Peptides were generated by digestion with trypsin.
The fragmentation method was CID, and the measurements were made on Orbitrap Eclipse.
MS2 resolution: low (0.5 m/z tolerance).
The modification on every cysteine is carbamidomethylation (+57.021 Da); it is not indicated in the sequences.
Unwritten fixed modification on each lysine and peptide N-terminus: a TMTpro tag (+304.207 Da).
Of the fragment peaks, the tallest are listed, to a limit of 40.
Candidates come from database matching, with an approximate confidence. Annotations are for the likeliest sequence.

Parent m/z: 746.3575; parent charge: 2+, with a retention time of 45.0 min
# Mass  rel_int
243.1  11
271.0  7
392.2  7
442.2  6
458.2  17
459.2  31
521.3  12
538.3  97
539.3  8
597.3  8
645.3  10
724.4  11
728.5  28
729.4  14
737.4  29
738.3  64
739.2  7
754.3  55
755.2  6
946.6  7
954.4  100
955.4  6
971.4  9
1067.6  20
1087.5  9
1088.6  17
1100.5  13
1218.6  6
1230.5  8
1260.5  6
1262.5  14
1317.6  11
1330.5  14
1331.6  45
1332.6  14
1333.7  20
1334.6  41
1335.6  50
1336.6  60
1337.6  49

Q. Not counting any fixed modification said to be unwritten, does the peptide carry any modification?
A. Negative.

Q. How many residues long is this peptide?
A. A total of 10 residues.

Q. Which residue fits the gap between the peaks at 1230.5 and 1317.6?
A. The interval measures 87.1 and matches serine (S), residue mass 87.0.

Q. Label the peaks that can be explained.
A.
538.3,y4
754.3,y6
1100.5,y9
392.2,b1
738.3,b4
954.4,b6
1067.6,b7
1230.5,b8
1317.6,b9
521.3,y4-NH3
539.3,y4 13C
739.2,b4 13C
755.2,y6 13C
955.4,b6 13C

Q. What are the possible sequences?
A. SCADTDLYSR 0.99

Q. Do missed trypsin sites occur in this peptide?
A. None were missed.

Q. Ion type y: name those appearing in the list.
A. y4, y6 and y9.

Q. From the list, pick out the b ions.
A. b1, b4, b6, b7, b8 and b9.